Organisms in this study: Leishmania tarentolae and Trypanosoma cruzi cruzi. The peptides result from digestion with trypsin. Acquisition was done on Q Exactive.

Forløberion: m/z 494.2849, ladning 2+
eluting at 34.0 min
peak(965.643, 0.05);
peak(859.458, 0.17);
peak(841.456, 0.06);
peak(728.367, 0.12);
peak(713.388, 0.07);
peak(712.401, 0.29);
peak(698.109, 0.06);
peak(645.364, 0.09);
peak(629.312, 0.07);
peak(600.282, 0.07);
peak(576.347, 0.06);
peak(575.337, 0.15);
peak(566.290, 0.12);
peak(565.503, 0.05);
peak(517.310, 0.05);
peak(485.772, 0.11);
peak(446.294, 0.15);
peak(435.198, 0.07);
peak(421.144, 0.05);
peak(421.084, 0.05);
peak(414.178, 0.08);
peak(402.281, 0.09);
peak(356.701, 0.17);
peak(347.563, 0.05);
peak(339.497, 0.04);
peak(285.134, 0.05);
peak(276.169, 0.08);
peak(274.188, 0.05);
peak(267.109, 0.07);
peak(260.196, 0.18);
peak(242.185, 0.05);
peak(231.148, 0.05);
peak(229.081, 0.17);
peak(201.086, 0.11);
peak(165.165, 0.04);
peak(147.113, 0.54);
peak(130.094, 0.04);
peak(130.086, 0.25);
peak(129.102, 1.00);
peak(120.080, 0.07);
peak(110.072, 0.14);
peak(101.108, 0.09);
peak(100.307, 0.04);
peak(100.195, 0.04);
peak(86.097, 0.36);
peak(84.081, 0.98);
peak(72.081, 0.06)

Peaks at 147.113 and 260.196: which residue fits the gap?
The two peaks differ by 113.083; this matches leucine or isoleucine (L/I), residue mass 113.084.

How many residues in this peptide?
It contains 8 residues.

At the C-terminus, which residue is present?
K, that is, lysine.

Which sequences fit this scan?
KFHESVLK
Probability: 0.99

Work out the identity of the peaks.
  129.102 y1-H2O
  84.081 Imm-K-NH3
  147.113 y1
  86.097 Imm-L/I
  712.401 y6
  130.086 y1-NH3
  260.196 y2
  859.458 y7
  356.701 y6^2
  446.294 y4
  575.337 y5
  110.072 Imm-H
  728.367 b6
  485.772 prec-NH3^2
  101.108 a1
  276.169 b2
  414.178 int FHE
  267.109 int HE
  120.080 Imm-F
  629.312 b5
  841.456 b7
  72.081 Imm-V
  242.185 y2-H2O
  285.134 int FH

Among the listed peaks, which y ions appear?
y1, y2, y4, y5, y6 and y7.

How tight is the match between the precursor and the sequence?
Calc. m/z 494.2847, error +0.3 ppm.